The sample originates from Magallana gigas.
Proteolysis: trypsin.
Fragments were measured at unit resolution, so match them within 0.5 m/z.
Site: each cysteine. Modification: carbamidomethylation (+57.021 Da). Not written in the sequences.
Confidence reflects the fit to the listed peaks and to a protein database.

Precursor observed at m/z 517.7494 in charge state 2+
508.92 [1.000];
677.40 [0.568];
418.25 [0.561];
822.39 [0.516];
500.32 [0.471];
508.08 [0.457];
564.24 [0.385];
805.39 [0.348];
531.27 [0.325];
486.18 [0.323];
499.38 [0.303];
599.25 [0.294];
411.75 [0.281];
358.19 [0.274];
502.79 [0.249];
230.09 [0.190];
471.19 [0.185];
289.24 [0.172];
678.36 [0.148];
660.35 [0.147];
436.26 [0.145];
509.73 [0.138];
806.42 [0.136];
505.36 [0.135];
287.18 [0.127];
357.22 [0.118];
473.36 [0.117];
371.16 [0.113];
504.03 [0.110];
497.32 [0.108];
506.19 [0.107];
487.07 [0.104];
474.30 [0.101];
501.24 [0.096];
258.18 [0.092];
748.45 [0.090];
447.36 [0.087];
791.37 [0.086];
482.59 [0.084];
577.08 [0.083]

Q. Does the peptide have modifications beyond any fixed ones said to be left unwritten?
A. The answer is no.

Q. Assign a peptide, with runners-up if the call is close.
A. NDGAIQSAMK
P(correct): 0.99

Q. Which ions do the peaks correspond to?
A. prec-H2O^2 (508.92); y6 (677.40); y4-H2O (418.25); y5 (564.24); y8 (805.39); b6 (599.25); b4 (358.19); b2 (230.09); b5 (471.19); y6 M+1 (678.36); y6-NH3 (660.35); y4 (436.26); y8 M+1 (806.42); b3 (287.18); y7 (748.45)

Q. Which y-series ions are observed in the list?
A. y4, y5, y6, y7 and y8.

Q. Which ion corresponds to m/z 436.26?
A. The peak at m/z 436.26 comes from y4, that is, the last 4 residues (SAMK), charge 1+.

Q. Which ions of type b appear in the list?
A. b2, b3, b4, b5 and b6.